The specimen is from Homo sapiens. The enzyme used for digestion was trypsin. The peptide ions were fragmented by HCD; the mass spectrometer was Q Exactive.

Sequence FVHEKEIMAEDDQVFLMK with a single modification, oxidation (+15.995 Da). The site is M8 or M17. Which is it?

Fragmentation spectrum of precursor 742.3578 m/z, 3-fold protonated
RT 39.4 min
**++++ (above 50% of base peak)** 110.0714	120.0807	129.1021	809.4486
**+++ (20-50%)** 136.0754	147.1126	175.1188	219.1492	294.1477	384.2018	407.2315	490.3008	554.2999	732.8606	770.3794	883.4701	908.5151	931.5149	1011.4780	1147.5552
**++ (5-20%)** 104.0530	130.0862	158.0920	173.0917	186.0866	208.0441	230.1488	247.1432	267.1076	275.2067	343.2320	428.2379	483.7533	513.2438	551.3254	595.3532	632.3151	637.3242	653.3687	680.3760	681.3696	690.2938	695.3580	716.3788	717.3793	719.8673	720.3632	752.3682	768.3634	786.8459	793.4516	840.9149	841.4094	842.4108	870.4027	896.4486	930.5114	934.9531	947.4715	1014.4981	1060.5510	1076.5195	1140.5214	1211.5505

M17 is the site: FVHEKEIMAEDDQVFLM[Oxidation]K. ion(s): y2 at 294.1477, y4 at 554.2999 and y8 at 1011.4780 | fits: M17 | does not fit: M8.

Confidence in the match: confident
Ion assignments: immonium M 104.05, immonium H 110.07, immonium F 120.08, y1-H2O 129.10, y1-NH3 130.09, y1 147.11, a2 219.15, y2-CH4SO 230.15, b2 247.14, internal-HE 267.11, y2 294.15, y3-CH4SO 343.23, b3 384.20, y3 407.23, y4-CH4SO 490.30, b4 513.24, y4 554.30, y5 653.37, b6-H2O 752.37, b6 770.38, b13^2 786.85, b7 883.47, y7 896.45, y8 1011.48, b8 1014.50, y9-CH4SO 1076.52, y9 1140.52, y10-CH4SO 1147.56, y10 1211.55